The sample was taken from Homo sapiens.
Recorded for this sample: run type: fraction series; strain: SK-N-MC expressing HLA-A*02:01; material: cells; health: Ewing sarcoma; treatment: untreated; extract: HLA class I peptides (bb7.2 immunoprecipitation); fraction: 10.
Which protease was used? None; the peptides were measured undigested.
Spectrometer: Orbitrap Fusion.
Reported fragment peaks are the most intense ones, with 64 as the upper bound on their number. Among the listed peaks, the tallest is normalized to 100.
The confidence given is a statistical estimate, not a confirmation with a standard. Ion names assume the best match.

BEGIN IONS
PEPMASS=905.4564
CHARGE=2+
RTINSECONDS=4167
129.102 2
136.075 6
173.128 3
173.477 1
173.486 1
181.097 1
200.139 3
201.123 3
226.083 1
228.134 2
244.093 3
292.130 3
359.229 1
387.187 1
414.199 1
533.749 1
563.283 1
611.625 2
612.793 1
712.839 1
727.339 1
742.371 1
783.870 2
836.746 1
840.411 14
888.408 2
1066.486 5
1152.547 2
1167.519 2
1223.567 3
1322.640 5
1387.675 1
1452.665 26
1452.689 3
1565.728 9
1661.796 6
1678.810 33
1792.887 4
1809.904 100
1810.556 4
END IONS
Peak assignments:
| m/z | ion |
|---|---|
| 359.229 | y3 +NIL |
| 201.123 | b2 +SL |
| 563.283 | b5 +YQA |
| 1223.567 | b11 |
| 1322.640 | b12 +V |
| 1565.728 | b14 +EN |
| 1678.810 | b15 +I |
| 1661.796 | b15-NH3 |
| 173.128 | a2 |
| 1809.904 | parent |
| 414.199 | int DQAV |
| 136.075 | immonium Y |
Proposed sequence: SLYQAM(+15.99)AKDQAVENIL
Certainty: 99%
Competing matches: none
Modifications: oxidation on M6; Molecular formula: C78H128N20O27S; Theoretical neutral mass: 1808.8979 Da; Matched intensity: 65%; Backbone bonds with an ion: 7 of 15; Residues the ladder does not order: S1-L2, Y3-A5, M6-A11